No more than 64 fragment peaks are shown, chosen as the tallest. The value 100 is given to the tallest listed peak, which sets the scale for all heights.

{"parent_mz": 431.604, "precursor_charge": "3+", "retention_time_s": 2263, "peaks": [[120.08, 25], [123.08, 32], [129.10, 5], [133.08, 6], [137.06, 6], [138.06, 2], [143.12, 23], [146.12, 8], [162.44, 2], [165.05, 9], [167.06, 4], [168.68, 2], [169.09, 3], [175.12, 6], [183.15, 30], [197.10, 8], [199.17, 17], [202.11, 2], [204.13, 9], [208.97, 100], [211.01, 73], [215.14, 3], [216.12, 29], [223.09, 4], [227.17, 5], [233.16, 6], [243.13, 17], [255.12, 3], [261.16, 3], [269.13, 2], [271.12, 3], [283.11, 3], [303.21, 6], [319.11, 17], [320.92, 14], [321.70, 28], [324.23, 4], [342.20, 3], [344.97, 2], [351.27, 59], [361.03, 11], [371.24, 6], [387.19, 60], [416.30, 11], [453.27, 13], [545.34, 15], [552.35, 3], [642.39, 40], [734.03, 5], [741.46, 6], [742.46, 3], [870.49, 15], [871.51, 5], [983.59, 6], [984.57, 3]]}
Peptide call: VPLIEVPELKR (0.99)
Modifications: none
Molecular formula: C60H105N15O16
Intensity explained: 18%
Backbone bonds with an ion: 8 of 10
Protein's organism: Pyrococcus furiosus
Stretches of unproven order: V1-L3
Peak annotations:
175.12  y1
303.21  y2
321.70  y5^2+
371.24  y6^2+
416.30  y3
545.34  y4
552.35  b5
642.39  y5
741.46  y6
870.49  y7
983.59  y8

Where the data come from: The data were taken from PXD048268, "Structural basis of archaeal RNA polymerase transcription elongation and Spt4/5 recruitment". The specimen is from Pyrococcus furiosus. Conditions of this sample: strain: HisOnly; material: His-tag affinity eluate from cell lysate; genotype: plasmid expressing 6xHis-tag only; treatment: pulldown bait: His-tag only (control); time: 12 hours growth; medium: half-strength SME with yeast extract, peptone, pyruvate; setting: 95 °C, anaerobic. Protease: trypsin. MS/MS acquired on Q Exactive HF.